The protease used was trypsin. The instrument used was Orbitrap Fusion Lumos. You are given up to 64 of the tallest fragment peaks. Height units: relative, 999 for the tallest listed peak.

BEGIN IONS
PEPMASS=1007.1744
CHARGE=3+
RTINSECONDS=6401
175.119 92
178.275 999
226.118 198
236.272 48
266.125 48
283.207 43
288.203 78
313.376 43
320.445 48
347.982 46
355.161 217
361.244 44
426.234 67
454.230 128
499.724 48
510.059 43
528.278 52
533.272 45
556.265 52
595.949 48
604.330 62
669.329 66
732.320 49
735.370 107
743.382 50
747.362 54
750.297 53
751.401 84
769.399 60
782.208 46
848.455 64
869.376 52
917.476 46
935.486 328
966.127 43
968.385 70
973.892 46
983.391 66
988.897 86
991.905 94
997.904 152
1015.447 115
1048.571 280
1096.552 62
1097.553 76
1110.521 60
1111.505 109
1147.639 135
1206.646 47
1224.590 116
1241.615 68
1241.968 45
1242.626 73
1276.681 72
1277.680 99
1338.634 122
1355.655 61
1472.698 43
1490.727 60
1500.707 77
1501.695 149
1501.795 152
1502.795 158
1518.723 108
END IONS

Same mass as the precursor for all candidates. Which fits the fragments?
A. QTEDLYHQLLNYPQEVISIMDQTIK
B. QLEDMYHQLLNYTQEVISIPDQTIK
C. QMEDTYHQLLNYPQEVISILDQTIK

Choice A (QTEDLYHQLLNYPQEVISIMDQTIK).

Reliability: near certain
Peak assignments: 226.118: int. PQ; 266.125: int. HQ; 355.161: int. PQE; 361.244: y3; 454.230: int. PQEV; 604.330: y5; 669.329: b11-H2O^2; 732.320: b6-H2O; 735.370: y6; 751.401: y13^2; 848.455: y7; 869.376: b7-H2O; 917.476: y8-H2O; 935.486: y8; 1015.447: b8; 1048.571: y9; 1110.521: b9-H2O; 1111.505: b9-NH3; 1147.639: y10; 1224.590: b10-NH3; 1241.615: b10; 1242.626: b10 iso1; 1276.681: y11; 1277.680: y11 iso1; 1338.634: b11-NH3; 1355.655: b11; 1490.727: a12; 1500.707: b12-H2O; 1501.695: b12-NH3; 1501.795: y13; 1502.795: y13 iso1; 1518.723: b12